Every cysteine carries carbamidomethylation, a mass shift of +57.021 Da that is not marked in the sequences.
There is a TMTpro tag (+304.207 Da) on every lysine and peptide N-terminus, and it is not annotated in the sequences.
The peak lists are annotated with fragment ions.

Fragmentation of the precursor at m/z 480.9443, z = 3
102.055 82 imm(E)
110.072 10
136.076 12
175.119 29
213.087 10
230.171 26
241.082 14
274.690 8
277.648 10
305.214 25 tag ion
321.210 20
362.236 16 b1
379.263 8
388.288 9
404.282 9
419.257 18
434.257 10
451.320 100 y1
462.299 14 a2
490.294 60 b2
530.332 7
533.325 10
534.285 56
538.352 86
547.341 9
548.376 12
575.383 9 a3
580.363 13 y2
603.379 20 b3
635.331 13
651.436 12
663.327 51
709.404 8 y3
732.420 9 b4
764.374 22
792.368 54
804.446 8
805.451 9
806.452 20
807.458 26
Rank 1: GQLEEEK 99%
Modifications: only the fixed ones
Chemical formula: C50[13C]14H107N11[15N]4O21
Theoretical neutral mass: 1439.8117 Da
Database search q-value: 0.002
Order taken from the database: none

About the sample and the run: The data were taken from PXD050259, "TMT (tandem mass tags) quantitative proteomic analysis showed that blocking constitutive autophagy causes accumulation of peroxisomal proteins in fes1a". Origin (species): Arabidopsis thaliana. Nine-day-old seedlings were lysed in SDT buffer, digested with trypsin by FASP, and 100 µg peptides per sample were TMT-labelled. The pooled peptides were fractionated and analysed by LC-MS/MS on a Q Exactive HF. Sample details: material: seedlings; medium: MS solid medium. The peptides result from digestion with trypsin. Which instrument and fragmentation? Q Exactive HF and HCD.